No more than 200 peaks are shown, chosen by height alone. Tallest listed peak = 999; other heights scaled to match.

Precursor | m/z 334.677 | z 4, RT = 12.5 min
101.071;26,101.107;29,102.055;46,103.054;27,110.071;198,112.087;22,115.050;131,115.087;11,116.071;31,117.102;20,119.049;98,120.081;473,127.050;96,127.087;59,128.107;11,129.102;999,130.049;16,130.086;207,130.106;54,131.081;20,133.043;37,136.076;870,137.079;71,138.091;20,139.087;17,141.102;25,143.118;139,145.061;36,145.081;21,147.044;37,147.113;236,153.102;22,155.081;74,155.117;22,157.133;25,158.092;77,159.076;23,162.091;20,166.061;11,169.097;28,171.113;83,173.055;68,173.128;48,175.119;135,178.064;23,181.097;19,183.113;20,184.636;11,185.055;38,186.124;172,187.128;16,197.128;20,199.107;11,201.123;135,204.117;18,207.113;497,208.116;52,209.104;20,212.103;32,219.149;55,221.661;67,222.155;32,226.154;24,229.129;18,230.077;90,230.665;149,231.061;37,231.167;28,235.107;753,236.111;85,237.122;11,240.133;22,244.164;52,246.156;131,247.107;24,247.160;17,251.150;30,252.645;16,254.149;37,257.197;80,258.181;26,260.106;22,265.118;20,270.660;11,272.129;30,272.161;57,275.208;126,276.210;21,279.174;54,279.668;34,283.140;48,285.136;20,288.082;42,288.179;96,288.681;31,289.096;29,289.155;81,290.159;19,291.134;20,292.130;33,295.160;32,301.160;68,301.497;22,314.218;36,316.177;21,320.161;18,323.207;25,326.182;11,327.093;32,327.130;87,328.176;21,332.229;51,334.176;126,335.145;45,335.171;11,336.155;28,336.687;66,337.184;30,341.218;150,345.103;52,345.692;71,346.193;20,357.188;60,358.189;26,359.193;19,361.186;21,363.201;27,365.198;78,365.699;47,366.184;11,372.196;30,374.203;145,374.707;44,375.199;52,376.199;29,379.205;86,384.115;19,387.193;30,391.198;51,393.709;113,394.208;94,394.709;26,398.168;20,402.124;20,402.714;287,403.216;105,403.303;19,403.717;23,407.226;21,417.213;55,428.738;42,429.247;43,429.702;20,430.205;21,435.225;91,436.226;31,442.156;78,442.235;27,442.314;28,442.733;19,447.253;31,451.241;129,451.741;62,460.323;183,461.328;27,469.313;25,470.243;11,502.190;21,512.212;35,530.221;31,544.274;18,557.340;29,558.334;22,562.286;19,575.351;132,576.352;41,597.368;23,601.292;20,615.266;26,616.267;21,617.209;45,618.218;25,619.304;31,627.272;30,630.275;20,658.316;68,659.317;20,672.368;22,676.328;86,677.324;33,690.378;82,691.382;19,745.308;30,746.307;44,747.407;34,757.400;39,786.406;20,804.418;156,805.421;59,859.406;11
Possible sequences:
#1 YAVTPGGDDGKKK - 99%
Modifications: none; Formula: C58H94N16O20; Calculated monoisotopic mass: 1334.6830 Da; Bonds covered: 10 of 12; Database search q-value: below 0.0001; Order taken from the database: Y1-A2, V3-T4
Ions assigned: y1 (147.113), y2 (275.208), y3 (403.303), y4 (460.323), y4^2 (230.665), y5 (575.351), y5^2 (288.179), y6 (690.378), y6^2 (345.692), y7^2 (374.203), y8 (804.418), y8^2 (402.714), y9^2 (451.241), y9^3 (301.160), b2 (235.107), b4 (435.225), y1-H2O (129.102), y1-NH3 (130.086), y2-H2O (257.197), y2-NH3 (258.181), y4-H2O (442.314), y4-NH3^2 (222.155), y5-H2O (557.340), y5-H2O^2 (279.174), y5-NH3^2 (279.668), y6-H2O (672.368), y6-H2O^2 (336.687), y7-H2O^2 (365.198), y8-H2O (786.406), y8-H2O^2 (393.709), y9-H2O^2 (442.235), b4-H2O (417.213), a2 (207.113), a4 (407.226), int GG (115.050), int PG-CO (127.087), int AV-CO (143.118), int GD-CO (145.061), int PG (155.081), int AV (171.113), int GD (173.055), int VT-CO (173.128), int TP-H2O (181.097), int VT-H2O (183.113), int GK (186.124), int TP (199.107), int VT (201.123), int PGG (212.103), int GGD (230.077), int DD (231.061), int AVT-H2O (254.149), int AVT (272.161), int GDD (288.082), int GKK (314.218), int PGGD (327.130), int GGDD (345.103), int DGKK (429.247), int PGGDD (442.156), immonium K (101.107), immonium Y (136.076), y1-H2O 13C (130.106), immonium Y 13C (137.079), int GK 13C (187.128), a2 13C (208.116), y4^2 13C (231.167), b2 13C (236.111), y2 13C (276.210), y5^2 13C (288.681), y9^3 13C (301.497), y6^2 13C (346.193), y7-H2O^2 13C (365.699), y7^2 13C (374.707), y8-H2O^2 13C (394.208), y8-H2O^2 13C2 (394.709), y8^2 13C (403.216), y8^2 13C2 (403.717), b4 13C (436.226), y9-H2O^2 13C (442.733), y9^2 13C (451.741), y4 13C (461.328), y5 13C (576.352), y6 13C (691.382), y8 13C (805.421)

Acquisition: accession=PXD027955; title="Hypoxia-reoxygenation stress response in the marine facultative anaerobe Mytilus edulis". Organism of origin: Mytilus edulis. Conditions of this sample: material: digestive gland mitochondria; extract: phosphoprotein enrichment; treatment: normoxic control. The sample was digested using trypsin. The instrument used was Q Exactive.